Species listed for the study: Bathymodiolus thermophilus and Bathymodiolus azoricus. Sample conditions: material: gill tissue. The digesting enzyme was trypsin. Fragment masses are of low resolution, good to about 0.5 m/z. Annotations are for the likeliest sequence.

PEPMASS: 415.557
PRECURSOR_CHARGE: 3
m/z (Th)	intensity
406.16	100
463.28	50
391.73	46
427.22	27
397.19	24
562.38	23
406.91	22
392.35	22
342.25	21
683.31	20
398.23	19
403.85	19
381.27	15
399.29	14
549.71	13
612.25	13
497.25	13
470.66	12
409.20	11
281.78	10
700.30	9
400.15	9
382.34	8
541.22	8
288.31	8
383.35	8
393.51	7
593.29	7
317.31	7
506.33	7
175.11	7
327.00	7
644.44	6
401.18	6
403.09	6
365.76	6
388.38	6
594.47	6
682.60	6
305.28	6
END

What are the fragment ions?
{"y5": 463.28, "b9^2": 391.73, "b10^2": 427.22, "y6": 562.38, "y4": 392.35, "b8^2": 342.25, "b8": 683.31, "b4-18": 381.27, "b7": 612.25, "b12-18^2": 497.25, "b11^2": 470.66, "y6^2": 281.78, "b6": 541.22, "y4 isotope": 393.51, "y7^2": 317.31, "b12^2": 506.33, "y9^2": 388.38, "y3": 305.28}

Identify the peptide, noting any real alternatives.
QQAAAAAAVASASK
Chance of being right: 99%